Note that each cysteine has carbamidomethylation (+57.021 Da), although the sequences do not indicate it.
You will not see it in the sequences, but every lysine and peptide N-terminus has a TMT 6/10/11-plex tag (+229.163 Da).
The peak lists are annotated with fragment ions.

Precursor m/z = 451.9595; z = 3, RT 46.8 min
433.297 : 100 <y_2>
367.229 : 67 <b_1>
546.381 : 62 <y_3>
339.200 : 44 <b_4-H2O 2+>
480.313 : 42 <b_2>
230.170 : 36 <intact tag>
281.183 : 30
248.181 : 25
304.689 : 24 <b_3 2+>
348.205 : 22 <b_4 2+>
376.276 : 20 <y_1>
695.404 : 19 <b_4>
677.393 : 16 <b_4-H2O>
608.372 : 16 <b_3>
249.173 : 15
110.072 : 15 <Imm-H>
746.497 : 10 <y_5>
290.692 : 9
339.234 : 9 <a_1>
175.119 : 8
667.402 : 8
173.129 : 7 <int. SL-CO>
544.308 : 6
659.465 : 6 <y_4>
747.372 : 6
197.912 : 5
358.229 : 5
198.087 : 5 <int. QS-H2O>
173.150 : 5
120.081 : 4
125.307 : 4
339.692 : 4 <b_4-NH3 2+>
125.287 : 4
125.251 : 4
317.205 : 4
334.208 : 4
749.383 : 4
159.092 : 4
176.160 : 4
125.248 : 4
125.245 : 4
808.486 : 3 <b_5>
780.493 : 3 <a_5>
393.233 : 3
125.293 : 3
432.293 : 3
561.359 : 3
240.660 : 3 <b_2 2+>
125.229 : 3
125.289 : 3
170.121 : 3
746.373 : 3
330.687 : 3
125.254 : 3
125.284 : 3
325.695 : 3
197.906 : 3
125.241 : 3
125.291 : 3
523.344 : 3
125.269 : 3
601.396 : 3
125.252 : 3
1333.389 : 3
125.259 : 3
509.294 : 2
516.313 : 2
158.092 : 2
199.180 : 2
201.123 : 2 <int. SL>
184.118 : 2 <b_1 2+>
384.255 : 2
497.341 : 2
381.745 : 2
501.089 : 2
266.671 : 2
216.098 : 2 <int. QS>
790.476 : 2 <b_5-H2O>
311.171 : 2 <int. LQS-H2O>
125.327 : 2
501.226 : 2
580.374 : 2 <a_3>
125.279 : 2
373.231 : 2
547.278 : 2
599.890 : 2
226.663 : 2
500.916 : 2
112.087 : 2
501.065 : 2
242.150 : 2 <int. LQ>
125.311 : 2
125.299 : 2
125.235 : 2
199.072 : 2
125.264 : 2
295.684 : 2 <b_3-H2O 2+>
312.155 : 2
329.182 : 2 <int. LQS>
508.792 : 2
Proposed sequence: HLQSLLGK
How sure: very strong, 99%
Also possible: none
PTMs: only the fixed ones
Error: +1.6 ppm
Matched intensity: 66%
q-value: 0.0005
Neutral mass: 1352.857 Da
Residues the ladder does not order: none

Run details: The biological source of the sample is Gadus morhua. Juvenile male Atlantic cod were injected with the Ppar agonists WY-14,643 or GW501516 at low and high dose, or with solvent control. Liver proteomics with TMT 10-plex labelling was used to study effects on lipid metabolism. Sample conditions: material: liver. The proteins underwent trypsin digestion. Instrument: Q Exactive, HCD.